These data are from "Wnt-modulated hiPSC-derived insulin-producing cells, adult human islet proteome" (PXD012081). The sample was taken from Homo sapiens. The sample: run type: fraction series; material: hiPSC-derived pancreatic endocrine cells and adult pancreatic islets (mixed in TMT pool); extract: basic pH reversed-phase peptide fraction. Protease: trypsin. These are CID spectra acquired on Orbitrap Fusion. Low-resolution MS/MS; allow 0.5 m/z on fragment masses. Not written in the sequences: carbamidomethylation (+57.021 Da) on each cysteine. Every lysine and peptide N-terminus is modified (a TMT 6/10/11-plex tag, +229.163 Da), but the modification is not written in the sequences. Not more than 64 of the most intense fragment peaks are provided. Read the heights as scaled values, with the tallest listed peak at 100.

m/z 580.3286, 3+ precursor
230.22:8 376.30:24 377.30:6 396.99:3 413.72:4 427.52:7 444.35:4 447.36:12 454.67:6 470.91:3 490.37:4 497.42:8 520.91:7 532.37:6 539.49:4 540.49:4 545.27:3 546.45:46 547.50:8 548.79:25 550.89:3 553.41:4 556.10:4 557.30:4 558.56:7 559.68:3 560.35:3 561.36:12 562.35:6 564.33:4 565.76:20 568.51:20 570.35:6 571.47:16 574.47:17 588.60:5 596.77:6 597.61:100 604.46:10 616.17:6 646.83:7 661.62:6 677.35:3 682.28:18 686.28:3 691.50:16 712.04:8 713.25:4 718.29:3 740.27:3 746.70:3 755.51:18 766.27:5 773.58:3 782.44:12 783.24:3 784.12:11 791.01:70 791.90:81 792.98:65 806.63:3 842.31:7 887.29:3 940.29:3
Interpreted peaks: 376.30: y1 +K, 447.36: y2 +A, 546.45: y3 +V, 427.52: y6++ +IGD[Cation:Na], 470.91: y7++ +S, 556.10: y9++ +GI, 604.46: y10++ +P, 661.62: y11++ +N, 712.04: y12++ +T, 532.37: b3 +STN, 686.28: b5 +PG, 597.61: b10++, 682.28: b12++ +VA, 782.44: b6-NH3, 574.47: prec-H2O+++, 377.30: y1 13C, 547.50: y3 13C, 783.24: b6-NH3 13C
Proposed peptide: STNPGISIGDVAK, carrying a sodium ion in place of a proton (+21.982 Da) at an undetermined site, fairly confident
From protein: High mobility group protein B3 (HMGB3, O15347) | Location: 113-125 | Observed mass: 1737.964 Da